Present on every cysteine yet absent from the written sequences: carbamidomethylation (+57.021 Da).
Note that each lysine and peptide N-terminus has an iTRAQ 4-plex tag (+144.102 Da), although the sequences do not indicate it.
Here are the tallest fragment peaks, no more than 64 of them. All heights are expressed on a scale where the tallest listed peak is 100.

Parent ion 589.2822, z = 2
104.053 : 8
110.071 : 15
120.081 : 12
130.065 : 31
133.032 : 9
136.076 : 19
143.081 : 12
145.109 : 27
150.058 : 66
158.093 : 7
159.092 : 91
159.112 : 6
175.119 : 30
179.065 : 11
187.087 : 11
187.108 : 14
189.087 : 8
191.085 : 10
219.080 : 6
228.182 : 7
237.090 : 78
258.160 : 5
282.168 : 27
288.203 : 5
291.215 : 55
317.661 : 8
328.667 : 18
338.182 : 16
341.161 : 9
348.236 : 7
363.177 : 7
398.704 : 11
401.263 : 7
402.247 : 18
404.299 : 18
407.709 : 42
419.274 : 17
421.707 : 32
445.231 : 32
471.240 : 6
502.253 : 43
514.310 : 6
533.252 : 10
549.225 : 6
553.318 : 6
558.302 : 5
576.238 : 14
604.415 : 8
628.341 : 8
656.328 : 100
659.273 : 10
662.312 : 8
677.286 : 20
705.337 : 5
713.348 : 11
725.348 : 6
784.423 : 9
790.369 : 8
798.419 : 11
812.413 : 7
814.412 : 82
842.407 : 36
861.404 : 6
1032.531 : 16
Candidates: {"HYGPGWVSM": "99%"}
Share of listed intensity explained: 57%; Bonds covered: 7 of 8; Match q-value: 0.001; Taxon: Mus musculus; Precursor neutral mass: 1176.550 Da; Cleavage: one end was not made by the enzyme; Order taken from the database: P4-G5
Annotated peaks: 656.328: b5, 159.092: imm(W), 814.412: a6, 237.090: y2, 150.058: y1, 502.253: b3, 842.407: b6, 421.707: b6^2, 445.231: b2, 282.168: b1, 145.109: whole tag, 136.076: imm(Y), 328.667: b5^2, 110.071: imm(H), 187.108: int VS, 341.161: int PGW, 104.053: imm(M), 471.240: b7^2, 219.080: y2-H2O, 159.112: int VS-CO

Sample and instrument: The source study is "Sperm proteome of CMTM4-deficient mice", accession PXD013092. Biological source: Mus musculus. The sample: material: sperm; itraq mix: Cmtm4 knockout and wild type. Digestion protease: trypsin. The peptides were measured on Q Exactive.